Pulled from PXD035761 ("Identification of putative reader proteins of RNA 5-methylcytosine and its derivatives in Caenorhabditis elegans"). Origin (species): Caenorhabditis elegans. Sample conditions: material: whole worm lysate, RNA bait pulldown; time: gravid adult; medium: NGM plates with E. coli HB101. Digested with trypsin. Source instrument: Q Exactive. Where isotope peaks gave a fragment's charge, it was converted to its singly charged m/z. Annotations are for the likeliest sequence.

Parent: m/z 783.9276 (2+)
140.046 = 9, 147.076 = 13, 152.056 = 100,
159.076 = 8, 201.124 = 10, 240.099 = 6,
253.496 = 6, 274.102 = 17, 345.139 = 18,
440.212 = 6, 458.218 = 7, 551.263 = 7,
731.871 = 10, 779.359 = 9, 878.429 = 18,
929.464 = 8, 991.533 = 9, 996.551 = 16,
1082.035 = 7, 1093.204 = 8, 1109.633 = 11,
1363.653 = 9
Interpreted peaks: 996.55 = y9, 1109.63 = y10 +L, 159.08 = b2 +SA, 274.10 = b3 +D, 345.14 = b4 +A, 458.22 = b5 +L, 440.21 = b5-H2O
Proposed sequence: SADALLSSNTPILHK
Confidence: 0.90
Modifications: none | Formula: C68H115N19O23 | Calculated monoisotopic mass: 1565.8413 Da | Precursor mass error: -0.4 ppm | Bonds covered: 5 of 14 | From protein: Exportin-2 (xpo-2, Q965V4) | Protein's organism: Caenorhabditis elegans